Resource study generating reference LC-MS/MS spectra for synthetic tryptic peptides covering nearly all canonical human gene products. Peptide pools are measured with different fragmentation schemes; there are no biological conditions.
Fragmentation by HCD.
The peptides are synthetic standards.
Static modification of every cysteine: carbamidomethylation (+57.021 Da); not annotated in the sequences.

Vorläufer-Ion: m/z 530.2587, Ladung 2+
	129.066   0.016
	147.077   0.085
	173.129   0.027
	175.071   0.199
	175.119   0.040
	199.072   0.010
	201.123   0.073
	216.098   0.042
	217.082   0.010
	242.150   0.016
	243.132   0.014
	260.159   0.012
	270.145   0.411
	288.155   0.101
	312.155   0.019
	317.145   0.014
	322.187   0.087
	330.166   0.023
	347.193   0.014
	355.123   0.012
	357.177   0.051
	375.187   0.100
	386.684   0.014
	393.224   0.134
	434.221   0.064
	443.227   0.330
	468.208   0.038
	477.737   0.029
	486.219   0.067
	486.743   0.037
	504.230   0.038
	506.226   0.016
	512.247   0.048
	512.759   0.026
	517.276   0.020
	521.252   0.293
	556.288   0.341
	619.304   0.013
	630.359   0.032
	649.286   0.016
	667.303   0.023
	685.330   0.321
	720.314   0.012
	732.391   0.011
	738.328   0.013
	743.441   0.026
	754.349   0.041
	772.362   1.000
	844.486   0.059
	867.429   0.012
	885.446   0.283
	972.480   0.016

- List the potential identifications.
  SSLSEYAFR (confident)

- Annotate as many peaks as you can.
  175.119 is y1, 322.187 is y2, 393.224 is y3, 556.288 is y4, 685.330 is y5, 772.362 is y6, 386.684 is y6(2+), 885.446 is y7, 443.227 is y7(2+), 972.480 is y8, 486.743 is y8(2+), 175.071 is b2, 288.155 is b3, 375.187 is b4, 504.230 is b5, 738.328 is b7, 754.349 is y6-18, 867.429 is y7-18, 434.221 is y7-18(2+), 477.737 is y8-18(2+), 270.145 is b3-18, 357.177 is b4-18, 486.219 is b5-18, 649.286 is b6-18, 720.314 is b7-18, 147.077 is a2, 260.159 is a3, 347.193 is a4, 521.252 is p-18(2+), 173.129 is int SL-28, 199.072 is int SE-18, 201.123 is int SL, 217.082 is int SE, 312.155 is int LSE-18, 330.166 is int LSE